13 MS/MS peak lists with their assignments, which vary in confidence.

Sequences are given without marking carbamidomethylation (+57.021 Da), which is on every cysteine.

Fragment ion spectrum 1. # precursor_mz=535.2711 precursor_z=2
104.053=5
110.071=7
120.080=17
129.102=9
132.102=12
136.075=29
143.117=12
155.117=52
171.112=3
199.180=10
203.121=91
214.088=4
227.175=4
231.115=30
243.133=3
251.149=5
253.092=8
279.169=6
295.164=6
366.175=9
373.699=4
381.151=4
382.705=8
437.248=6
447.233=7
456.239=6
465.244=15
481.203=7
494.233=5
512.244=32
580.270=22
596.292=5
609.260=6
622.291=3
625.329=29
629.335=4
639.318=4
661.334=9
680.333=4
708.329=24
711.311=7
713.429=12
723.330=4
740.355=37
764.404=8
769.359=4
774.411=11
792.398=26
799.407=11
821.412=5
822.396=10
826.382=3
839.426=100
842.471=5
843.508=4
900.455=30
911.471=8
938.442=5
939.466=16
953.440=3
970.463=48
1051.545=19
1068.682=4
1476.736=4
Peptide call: VMVDIHDQL (high)
Peaks accounted for: 104.053 is imm(M) | 110.071 is imm(H) | 132.102 is y1 | 203.121 is a2 | 231.115 is b2 | 243.133 is y2-NH3 | 251.149 is internal-IH | 253.092 is internal-HD | 366.175 is internal-DIH | 381.151 is internal-HDQ | 465.244 is internal-VDIH | 481.203 is internal-DIHD | 494.233 is y4-H2O | 512.244 is y4 | 625.329 is y5 | 723.330 is y6-NH3 | 740.355 is y6 | 821.412 is y7-H2O | 822.396 is y7-NH3 | 839.426 is y7 | 938.442 is b8 | 953.440 is y8-NH3 | 970.463 is y8

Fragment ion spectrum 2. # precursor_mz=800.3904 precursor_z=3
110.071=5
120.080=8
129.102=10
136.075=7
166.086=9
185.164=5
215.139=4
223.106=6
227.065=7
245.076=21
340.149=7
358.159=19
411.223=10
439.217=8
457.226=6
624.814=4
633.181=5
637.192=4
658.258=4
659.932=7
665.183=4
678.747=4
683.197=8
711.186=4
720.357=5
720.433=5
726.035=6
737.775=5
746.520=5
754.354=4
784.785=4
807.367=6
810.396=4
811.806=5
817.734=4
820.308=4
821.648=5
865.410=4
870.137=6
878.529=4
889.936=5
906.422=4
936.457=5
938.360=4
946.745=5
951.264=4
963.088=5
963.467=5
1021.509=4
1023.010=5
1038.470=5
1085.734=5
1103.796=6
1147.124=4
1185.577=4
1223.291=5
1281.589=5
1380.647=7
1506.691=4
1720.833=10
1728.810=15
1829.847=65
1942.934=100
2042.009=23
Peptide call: EDLVLTGYQVDKNKDDELTGF (high)
Peaks accounted for: 120.080 is imm(F) | 136.075 is imm(Y) | 166.086 is y1 | 215.139 is internal-LT | 223.106 is y2 | 227.065 is b2-H2O | 245.076 is b2 | 340.149 is b3-H2O | 358.159 is b3 | 439.217 is b4-H2O | 457.226 is b4 | 906.422 is y8-H2O | 963.467 is y17-NH3²⁺ | 1021.509 is y18²⁺ | 1038.470 is y9 | 1281.589 is y11 | 1380.647 is y12 | 1728.810 is y15 | 1829.847 is y16 | 1942.934 is y17 | 2042.009 is y18

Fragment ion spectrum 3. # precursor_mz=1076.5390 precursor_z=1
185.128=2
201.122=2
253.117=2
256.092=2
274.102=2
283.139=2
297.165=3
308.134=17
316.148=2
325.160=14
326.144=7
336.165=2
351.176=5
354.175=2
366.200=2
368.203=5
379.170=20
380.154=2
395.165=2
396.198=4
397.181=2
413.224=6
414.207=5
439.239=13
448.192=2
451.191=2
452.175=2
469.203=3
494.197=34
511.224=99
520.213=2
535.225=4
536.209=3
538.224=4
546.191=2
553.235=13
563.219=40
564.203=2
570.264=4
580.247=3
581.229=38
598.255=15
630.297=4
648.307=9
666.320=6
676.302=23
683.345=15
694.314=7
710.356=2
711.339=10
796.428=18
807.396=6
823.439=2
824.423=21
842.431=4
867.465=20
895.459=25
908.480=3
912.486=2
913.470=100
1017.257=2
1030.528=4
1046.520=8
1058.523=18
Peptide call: (-17.03)-QGRADSILAY (high)
Peaks accounted for: 185.128 is internal-LA | 201.122 is internal-SI | 253.117 is y2 | 256.092 is internal-ADS-H2O | 274.102 is internal-ADS | 297.165 is a3 | 316.148 is internal-DSI | 325.160 is b3 | 366.200 is y3 | 368.203 is a4 | 396.198 is b4 | 494.197 is b5-NH3 | 511.224 is b5 | 570.264 is a6 | 580.247 is b6-H2O | 581.229 is b6-NH3 | 598.255 is b6 | 683.345 is a7 | 694.314 is b7-NH3 | 711.339 is b7 | 796.428 is a8 | 807.396 is b8-NH3 | 824.423 is b8 | 867.465 is a9 | 895.459 is b9 | 908.480 is y8 | 1058.523 is prec-H2O

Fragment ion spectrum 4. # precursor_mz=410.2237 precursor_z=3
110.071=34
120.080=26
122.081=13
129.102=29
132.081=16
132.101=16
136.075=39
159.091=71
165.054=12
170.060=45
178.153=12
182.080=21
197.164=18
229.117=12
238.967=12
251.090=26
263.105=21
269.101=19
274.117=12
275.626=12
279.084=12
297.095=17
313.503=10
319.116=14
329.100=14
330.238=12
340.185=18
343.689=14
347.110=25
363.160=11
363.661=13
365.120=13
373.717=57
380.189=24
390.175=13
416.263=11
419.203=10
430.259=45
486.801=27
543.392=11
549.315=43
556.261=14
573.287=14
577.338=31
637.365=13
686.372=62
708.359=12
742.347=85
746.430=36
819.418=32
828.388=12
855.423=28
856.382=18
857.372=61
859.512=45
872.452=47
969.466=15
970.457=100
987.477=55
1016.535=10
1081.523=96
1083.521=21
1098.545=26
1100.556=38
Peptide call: KLDWHRFNL (high)
Peaks accounted for: 110.071 is imm(H) | 120.080 is imm(F) | 132.101 is y1 | 159.091 is imm(W) | 229.117 is y2-NH3 | 340.185 is b3-NH3 | 343.689 is y5²⁺ | 549.315 is y4 | 686.372 is y5 | 819.418 is b6-NH3 | 855.423 is y6-NH3 | 872.452 is y6 | 969.466 is y7-H2O | 970.457 is y7-NH3 | 987.477 is y7 | 1083.521 is y8-NH3 | 1100.556 is y8

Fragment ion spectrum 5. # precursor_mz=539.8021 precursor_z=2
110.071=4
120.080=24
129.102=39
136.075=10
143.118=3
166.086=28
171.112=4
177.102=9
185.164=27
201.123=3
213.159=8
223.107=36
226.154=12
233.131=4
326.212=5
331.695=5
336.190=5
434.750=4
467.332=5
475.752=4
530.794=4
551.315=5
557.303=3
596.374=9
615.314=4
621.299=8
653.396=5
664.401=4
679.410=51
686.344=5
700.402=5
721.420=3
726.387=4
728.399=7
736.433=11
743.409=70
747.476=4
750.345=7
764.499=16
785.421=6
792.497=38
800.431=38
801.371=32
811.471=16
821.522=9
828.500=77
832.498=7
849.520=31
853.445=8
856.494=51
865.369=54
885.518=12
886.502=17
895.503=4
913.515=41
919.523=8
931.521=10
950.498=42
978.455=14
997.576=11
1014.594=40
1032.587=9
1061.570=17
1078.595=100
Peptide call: KPKLEM(+15.99)IGF (high)
Peaks accounted for: 120.080 is imm(F) | 166.086 is y1 | 223.107 is y2 | 226.154 is b2 | 336.190 is y3 | 467.332 is b4 | 475.752 is y8²⁺ | 530.794 is prec-H2O²⁺ | 596.374 is b5 | 615.314 is internal-PKLEM(+15.99) | 679.410 is b6-CH4SO | 726.387 is b6-NH3 | 728.399 is internal-PKLEM(+15.99)I | 743.409 is b6 | 792.497 is b7-CH4SO | 828.500 is a7 | 849.520 is b8-CH4SO | 853.445 is y7 | 856.494 is b7 | 885.518 is a8 | 886.502 is y8-CH4SO | 895.503 is b8-H2O | 913.515 is b8 | 950.498 is y8 | 1078.595 is prec

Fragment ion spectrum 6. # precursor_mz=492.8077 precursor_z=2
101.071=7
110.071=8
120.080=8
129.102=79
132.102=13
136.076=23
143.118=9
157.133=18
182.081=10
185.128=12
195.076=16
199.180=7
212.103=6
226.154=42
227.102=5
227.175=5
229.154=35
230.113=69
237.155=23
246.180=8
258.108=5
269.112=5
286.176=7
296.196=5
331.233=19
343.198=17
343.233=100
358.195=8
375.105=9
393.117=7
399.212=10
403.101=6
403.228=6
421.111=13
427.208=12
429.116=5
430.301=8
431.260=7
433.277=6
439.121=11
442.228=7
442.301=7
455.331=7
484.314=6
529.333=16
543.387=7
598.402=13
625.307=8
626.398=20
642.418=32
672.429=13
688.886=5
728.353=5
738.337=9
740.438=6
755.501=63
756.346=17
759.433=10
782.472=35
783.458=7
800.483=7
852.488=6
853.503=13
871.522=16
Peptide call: LAQEIVKAL (high)
Peaks accounted for: 101.071 is imm(Q) | 132.102 is y1 | 157.133 is a2 | 185.128 is b2 | 331.233 is y3 | 430.301 is y4 | 442.228 is b4 | 543.387 is y5 | 672.429 is y6 | 782.472 is b7 | 783.458 is y7-NH3 | 800.483 is y7 | 853.503 is b8 | 871.522 is y8

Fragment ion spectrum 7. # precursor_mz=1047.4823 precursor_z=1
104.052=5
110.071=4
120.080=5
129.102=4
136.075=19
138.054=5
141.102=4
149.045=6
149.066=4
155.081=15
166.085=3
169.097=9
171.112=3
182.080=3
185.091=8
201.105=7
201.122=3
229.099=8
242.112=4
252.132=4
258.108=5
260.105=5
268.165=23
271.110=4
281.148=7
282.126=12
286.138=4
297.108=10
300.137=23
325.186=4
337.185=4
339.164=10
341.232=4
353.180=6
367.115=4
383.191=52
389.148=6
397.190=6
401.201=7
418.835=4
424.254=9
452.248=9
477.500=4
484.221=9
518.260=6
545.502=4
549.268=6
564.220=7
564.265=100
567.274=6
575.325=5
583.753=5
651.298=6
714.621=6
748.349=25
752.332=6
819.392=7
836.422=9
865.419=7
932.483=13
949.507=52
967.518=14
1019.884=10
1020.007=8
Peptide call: MPAPSPGLDY (high)
Peaks accounted for: 104.052 is imm(M) | 136.075 is imm(Y) | 182.080 is y1 | 201.105 is a2 | 229.099 is b2 | 242.112 is internal-SPG | 268.165 is internal-PGL | 286.138 is internal-GLD | 297.108 is y2 | 300.137 is b3 | 339.164 is internal-PSPG | 353.180 is internal-PAPS | 383.191 is internal-PGLD | 397.190 is b4 | 452.248 is internal-PSPGL | 484.221 is b5 | 564.265 is y5 | 567.274 is internal-PSPGLD | 651.298 is y6 | 748.349 is y7 | 819.392 is y8

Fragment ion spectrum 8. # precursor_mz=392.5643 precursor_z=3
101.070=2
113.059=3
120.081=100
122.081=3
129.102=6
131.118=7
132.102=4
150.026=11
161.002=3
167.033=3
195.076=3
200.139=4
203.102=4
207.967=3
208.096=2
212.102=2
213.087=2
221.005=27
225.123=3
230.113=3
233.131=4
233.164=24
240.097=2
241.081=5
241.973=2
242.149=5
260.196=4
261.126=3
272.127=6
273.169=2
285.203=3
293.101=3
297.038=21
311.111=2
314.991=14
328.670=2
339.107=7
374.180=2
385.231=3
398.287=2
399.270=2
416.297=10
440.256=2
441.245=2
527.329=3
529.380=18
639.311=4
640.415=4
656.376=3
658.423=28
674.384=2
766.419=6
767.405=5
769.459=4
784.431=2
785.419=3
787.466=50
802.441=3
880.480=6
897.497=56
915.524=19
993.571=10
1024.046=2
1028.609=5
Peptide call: FLQEELRKL (high)
Peaks accounted for: 101.070 is imm(Q) | 120.081 is imm(F) | 132.102 is y1 | 200.139 is y3-NH3²⁺ | 233.164 is a2 | 242.149 is internal-LQ | 260.196 is y2 | 285.203 is internal-RK | 385.231 is y6-H2O²⁺ | 398.287 is y3-H2O | 399.270 is y3-NH3 | 416.297 is y3 | 527.329 is internal-ELRK | 529.380 is y4 | 640.415 is y5-H2O | 658.423 is y5 | 769.459 is y6-H2O | 787.466 is y6 | 915.524 is y7 | 1028.609 is y8

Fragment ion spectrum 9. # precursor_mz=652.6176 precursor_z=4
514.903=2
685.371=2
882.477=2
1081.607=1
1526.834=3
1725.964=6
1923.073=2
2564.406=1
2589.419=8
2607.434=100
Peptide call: PKRKAEGDAKGDKAKVKDEPQRR (low)
Peaks accounted for: 685.371 is y5 | 882.477 is b8 | 1081.607 is b10 | 1526.834 is y13 | 1725.964 is y15 | 1923.073 is b18 | 2607.434 is prec

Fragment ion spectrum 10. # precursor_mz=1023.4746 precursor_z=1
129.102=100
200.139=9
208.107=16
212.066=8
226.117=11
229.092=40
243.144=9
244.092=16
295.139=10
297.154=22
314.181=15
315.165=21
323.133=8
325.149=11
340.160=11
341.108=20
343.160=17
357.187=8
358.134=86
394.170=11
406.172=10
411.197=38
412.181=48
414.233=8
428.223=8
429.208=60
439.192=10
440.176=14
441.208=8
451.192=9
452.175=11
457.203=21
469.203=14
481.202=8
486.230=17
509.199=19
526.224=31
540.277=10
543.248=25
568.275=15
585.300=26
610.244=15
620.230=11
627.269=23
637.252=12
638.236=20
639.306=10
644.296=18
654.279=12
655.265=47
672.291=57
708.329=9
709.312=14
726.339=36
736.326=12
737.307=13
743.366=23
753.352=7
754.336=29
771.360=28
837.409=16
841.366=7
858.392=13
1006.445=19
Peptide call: DAKNNEVSF (high)
Peaks accounted for: 314.181 is internal-AKN | 315.165 is b3 | 325.149 is internal-NEV-H2O | 343.160 is internal-NEV | 357.187 is internal-KNN | 358.134 is internal-NNE | 411.197 is b4-H2O | 412.181 is b4-NH3 | 428.223 is internal-AKNN | 429.208 is b4 | 457.203 is internal-NNEV | 486.230 is internal-KNNE | 526.224 is b5-NH3 | 543.248 is b5 | 644.296 is a6 | 654.279 is b6-H2O | 655.265 is b6-NH3 | 672.291 is b6 | 709.312 is y6 | 743.366 is a7 | 753.352 is b7-H2O | 754.336 is b7-NH3 | 771.360 is b7 | 837.409 is y7 | 841.366 is b8-NH3 | 858.392 is b8 | 1006.445 is prec-NH3

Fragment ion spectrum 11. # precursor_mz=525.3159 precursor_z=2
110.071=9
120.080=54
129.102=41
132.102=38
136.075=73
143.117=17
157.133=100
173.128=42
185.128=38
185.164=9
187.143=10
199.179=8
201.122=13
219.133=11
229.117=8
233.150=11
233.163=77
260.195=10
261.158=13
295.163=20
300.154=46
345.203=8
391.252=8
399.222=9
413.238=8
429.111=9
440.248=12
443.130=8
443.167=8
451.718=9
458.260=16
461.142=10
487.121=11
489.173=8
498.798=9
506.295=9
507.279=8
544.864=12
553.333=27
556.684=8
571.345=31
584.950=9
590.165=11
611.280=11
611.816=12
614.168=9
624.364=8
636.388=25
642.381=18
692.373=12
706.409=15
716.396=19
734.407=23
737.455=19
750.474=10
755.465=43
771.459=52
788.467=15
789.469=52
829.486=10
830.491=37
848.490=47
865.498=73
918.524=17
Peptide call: ALDLKTLYL (high)
Peaks accounted for: 132.102 is y1 | 136.075 is imm(Y) | 157.133 is a2 | 185.128 is b2 | 295.163 is y2 | 300.154 is b3 | 413.238 is b4 | 458.260 is internal-DLKT | 506.295 is internal-KTLY | 624.364 is b6-H2O | 642.381 is b6 | 737.455 is b7-H2O | 750.474 is y6 | 755.465 is b7 | 865.498 is y7 | 918.524 is b8

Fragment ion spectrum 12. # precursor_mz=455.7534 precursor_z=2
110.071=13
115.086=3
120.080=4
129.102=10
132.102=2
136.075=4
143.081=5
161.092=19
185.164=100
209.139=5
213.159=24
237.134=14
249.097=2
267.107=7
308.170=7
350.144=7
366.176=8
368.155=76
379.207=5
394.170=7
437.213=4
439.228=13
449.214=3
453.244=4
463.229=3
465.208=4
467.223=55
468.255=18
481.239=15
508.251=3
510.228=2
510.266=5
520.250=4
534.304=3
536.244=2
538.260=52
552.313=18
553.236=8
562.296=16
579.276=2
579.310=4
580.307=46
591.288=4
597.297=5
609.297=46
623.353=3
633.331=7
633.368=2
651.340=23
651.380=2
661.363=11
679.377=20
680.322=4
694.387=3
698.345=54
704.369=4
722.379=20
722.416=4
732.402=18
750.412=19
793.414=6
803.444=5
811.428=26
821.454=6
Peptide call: VLTEHVAAA (high)
Peaks accounted for: 110.071 is imm(H) | 143.081 is y2-H2O | 161.092 is y2 | 185.164 is a2 | 209.139 is internal-HV-CO | 213.159 is b2 | 237.134 is internal-HV | 249.097 is internal-EH-H2O | 267.107 is internal-EH | 308.170 is internal-HVA | 350.144 is internal-TEH-H2O | 366.176 is internal-EHV | 368.155 is internal-TEH | 379.207 is internal-HVAA | 437.213 is internal-EHVA | 467.223 is internal-TEHV | 468.255 is y5 | 481.239 is internal-LTEH | 552.313 is a5 | 562.296 is b5-H2O | 580.307 is b5 | 597.297 is y6 | 651.380 is a6 | 661.363 is b6-H2O | 679.377 is b6 | 698.345 is y7 | 722.416 is a7 | 732.402 is b7-H2O | 750.412 is b7 | 793.414 is y8-H2O | 803.444 is b8-H2O | 811.428 is y8 | 821.454 is b8

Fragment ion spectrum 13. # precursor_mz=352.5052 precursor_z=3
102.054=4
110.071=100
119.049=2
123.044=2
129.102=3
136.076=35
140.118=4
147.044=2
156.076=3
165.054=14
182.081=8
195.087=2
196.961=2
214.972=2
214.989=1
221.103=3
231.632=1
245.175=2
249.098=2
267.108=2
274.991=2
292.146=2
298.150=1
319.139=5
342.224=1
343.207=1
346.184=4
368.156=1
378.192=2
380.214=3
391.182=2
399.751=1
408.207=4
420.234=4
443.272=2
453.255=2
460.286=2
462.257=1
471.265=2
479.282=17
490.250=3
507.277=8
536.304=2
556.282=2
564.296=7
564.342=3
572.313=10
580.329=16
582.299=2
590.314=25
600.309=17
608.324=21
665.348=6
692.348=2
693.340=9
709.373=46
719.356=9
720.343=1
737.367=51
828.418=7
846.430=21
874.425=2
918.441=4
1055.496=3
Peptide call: HGRGVTEHY (high)
Peaks accounted for: 102.054 is imm(E) | 110.071 is imm(H) | 136.076 is imm(Y) | 182.081 is y1 | 195.087 is b2 | 249.098 is internal-EH-H2O | 267.108 is internal-EH | 319.139 is y2 | 368.156 is internal-TEH | 380.214 is a4 | 391.182 is b4-NH3 | 408.207 is b4 | 479.282 is a5 | 490.250 is b5-NH3 | 507.277 is b5 | 580.329 is a6 | 590.314 is b6-H2O | 608.324 is b6 | 709.373 is a7 | 719.356 is b7-H2O | 720.343 is b7-NH3 | 737.367 is b7 | 846.430 is a8 | 874.425 is b8 | 918.441 is y8 | 1055.496 is prec

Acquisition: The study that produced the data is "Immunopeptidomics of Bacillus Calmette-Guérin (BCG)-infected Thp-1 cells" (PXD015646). PMA-differentiated THP-1 cells infected with BCG-GFP; lysis, immunoprecipitation with W6/32 (HLA class I), acid elution, RP-HPLC cleanup into two pooled fractions (odd/even); nanoLC-MS/MS on Orbitrap Fusion Lumos, HCD, searched with no enzyme specificity. No protease step here; the peptides were measured undigested. Source instrument: Orbitrap Fusion Lumos.